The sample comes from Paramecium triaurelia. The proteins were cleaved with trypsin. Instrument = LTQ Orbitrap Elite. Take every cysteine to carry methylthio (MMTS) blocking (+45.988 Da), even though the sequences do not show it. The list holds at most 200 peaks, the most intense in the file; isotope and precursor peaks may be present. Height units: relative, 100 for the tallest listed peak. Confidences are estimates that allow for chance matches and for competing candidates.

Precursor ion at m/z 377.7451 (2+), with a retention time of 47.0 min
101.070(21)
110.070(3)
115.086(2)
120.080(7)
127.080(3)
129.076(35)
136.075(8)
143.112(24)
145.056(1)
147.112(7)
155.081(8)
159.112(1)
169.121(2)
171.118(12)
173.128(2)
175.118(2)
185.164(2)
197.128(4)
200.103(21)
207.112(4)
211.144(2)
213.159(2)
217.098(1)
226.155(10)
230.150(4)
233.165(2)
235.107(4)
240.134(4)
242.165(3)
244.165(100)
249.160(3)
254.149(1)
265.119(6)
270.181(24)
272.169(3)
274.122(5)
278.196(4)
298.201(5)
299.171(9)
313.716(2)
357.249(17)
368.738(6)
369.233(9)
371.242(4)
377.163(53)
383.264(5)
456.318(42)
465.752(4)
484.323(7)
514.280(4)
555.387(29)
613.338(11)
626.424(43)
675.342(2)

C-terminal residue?
Lysine [K].

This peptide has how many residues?
It has 8 residues.

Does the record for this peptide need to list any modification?
Nope.

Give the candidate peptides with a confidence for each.
GAAVVIPK, 99%

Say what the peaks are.
147.112 is y1, 244.165 is y2, 357.249 is y3, 456.318 is y4, 555.387 is y5, 278.196 is y5²⁺, 626.424 is y6, 313.716 is y6²⁺, 200.103 is b3, 299.171 is b4, 226.155 is y2-H2O, 101.070 is a2, 368.738 is precursor-H2O²⁺, 369.233 is precursor-NH3²⁺, 185.164 is int. VI-CO, 211.144 is int. IP, 213.159 is int. VI, 270.181 is int. AVV, 383.264 is int. AVVI

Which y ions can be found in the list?
y1, y2, y3, y4, y5 and y6.

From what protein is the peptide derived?
60S ribosomal protein L21 (POCTA_138.1.T0220282, A0A8S1VM50, Paramecium octaurelia), residues 137 to 144; the same sequence is also encoded elsewhere (other genes: 1).